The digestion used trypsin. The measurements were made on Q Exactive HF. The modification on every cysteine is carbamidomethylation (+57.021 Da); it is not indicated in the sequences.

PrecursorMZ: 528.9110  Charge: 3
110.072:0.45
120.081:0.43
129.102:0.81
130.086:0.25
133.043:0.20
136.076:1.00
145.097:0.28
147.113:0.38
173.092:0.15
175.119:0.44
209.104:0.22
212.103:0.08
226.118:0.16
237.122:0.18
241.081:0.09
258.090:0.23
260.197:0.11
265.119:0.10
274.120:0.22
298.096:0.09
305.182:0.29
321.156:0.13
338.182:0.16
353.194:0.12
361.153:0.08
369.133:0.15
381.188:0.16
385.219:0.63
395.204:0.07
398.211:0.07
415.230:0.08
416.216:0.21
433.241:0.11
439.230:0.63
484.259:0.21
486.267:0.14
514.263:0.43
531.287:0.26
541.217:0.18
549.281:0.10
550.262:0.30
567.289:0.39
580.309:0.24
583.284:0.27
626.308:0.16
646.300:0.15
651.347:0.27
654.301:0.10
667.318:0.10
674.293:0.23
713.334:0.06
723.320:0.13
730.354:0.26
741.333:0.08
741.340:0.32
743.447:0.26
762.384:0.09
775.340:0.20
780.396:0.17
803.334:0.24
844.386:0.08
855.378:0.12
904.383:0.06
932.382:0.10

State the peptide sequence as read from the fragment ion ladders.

The precursor sits at m/z 528.9110 with charge 3+, so the neutral mass is 1583.711 Da.

y ladder, starting at 19.018 for water plus a proton, read from the C-terminus:
y1 175.119: +156.101 = R
y2 338.182: +163.063 = Y
y3 439.230: +101.048 = T
y4 567.289: +128.059 = Q
y5 730.354: +163.065 = Y
Beyond the last y ion, up to the whole peptide (MH+): 854.36 = a stretch of undetermined residues

The b-ion series, read from the N-terminus, with a start of 1.007 (one proton):
b2 173.092: +172.085 = a gap, perhaps A + T
b4 381.188: +208.096 = a gap, perhaps A + H
b5 541.217: +160.029 = C(+57.02)
b6 654.301: +113.084 = L/I
b7 741.333: +87.032 = S
b8 855.378: +114.045 = N

From these steps alone: [gap 172.085][gap 208.096]CLSNYQTYR. Each L may be isoleucine.

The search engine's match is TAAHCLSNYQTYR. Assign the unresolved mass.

TA accounts for the 172.085 gap (calc. 172.085).
AH accounts for the 208.096 gap (calc. 208.096).
The peptide's calculated mass is 1583.715 Da.

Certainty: 99%
Identified fragments: y1 at 175.119, y2 at 338.182, y3 at 439.230, y4 at 567.289, y5 at 730.354, b2 at 173.092, b4 at 381.188, b5 at 541.217, b6 at 654.301, b7 at 741.333, b8 at 855.378, y2-NH3 at 321.156, y4-H2O at 549.281, y4-NH3 at 550.262, b3-H2O at 226.118, b7-H2O at 723.320, a2 at 145.097, a4 at 353.194, a6 at 626.308, int. CLS at 361.153, int. AHC at 369.133, imm(H) at 110.072, imm(C(cam)) at 133.043, imm(Y) at 136.076